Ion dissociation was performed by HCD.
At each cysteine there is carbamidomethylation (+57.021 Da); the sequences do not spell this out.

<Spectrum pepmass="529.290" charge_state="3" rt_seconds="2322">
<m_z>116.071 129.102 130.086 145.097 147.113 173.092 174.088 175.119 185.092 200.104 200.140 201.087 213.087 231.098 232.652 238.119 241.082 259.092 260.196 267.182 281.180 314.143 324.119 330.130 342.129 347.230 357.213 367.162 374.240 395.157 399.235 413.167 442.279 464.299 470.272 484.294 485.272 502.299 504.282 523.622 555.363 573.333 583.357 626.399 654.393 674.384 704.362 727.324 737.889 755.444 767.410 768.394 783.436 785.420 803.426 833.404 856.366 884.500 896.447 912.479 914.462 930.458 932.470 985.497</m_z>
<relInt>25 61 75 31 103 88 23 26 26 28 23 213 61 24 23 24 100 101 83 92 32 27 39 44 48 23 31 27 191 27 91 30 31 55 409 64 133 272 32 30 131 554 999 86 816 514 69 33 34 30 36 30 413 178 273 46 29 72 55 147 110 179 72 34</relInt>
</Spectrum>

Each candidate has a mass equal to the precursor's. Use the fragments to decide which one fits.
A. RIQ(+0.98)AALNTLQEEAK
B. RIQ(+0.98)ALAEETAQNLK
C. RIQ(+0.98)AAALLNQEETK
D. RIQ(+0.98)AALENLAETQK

B. The matched b and y ions number 5 for A, 14 for B, 3 for C and 7 for D.

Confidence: almost certain, 99%
Interpreted peaks:
y1-H2O	129.102
y1-NH3	130.086
internal TA-CO	145.097
y1	147.113
internal TA	173.092
internal AQ	200.104
internal Q(+0.98)A	201.087
internal ET-H2O	213.087
internal ET	231.098
internal EE-H2O	241.082
internal EE	259.092
y2	260.196
internal AQN	314.143
internal AEE	330.130
y3-NH3	357.213
y3	374.240
b3	399.235
a4	442.279
b4	470.272
y4-NH3	485.272
y4	502.299
a5	555.363
y5	573.333
b5	583.357
a6	626.399
b6	654.393
y6	674.384
a7	755.444
b7	783.436
y7-H2O	785.420
y7	803.426
b8	912.479
y8-H2O	914.462
y8	932.470
y9-H2O	985.497